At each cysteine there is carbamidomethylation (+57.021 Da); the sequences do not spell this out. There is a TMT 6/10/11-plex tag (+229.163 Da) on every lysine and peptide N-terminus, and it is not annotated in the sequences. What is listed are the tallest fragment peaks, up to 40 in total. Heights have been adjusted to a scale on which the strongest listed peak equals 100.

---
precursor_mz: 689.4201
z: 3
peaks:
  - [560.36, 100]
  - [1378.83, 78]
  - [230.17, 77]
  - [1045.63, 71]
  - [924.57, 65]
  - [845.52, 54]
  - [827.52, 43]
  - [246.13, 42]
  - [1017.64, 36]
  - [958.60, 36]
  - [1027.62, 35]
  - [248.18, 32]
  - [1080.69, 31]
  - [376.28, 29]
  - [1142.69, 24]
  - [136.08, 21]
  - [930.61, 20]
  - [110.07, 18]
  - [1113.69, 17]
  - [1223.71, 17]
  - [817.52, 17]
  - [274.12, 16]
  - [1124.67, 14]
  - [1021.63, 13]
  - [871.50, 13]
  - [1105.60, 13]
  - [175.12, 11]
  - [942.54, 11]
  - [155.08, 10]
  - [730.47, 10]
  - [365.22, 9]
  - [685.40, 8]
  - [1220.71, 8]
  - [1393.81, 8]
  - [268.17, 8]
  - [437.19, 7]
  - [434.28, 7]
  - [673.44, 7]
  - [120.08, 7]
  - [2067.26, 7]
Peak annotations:
y1 +K	376.28
y3 +PS	560.36
y4 +L	673.44
y5 +G	730.47
y6 +P	827.52
y7 +P	924.57
y8 +P	1021.63
b3 +EKE	845.52
b4 +L	958.60
b5 +S	1045.63
b6 +P	1142.69
b9 +PPG	1393.81
b5-H2O	1027.62
b6-H2O	1124.67
a3	817.52
a4	930.61
a5	1017.64
PG internal	155.08
PGL internal	268.17
PPGL internal	365.22
tag ion	230.17
Putative IDs:
1. EKELSPPPGLPSK (prob. 99%)
Formula: C86[13C]12H163N18[15N]3O26; Error: -0.3 ppm; Explained intensity: 65%; Species: Homo sapiens; Observed mass: 2065.238 Da; Residues the ladder does not order: E1-E3, P11-S12

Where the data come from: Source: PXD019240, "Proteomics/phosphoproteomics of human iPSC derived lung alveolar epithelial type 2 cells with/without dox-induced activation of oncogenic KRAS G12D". Taxon: Homo sapiens. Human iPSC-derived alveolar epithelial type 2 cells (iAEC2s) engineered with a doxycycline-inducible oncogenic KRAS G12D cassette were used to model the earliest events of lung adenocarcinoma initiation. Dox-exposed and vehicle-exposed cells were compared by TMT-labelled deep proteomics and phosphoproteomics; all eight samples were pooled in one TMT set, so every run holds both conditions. Protease: trypsin. Spectrometer: Q Exactive HF-X. The peak lists were processed by MaxQuant, which moves fragments of known charge to their 1+ m/z.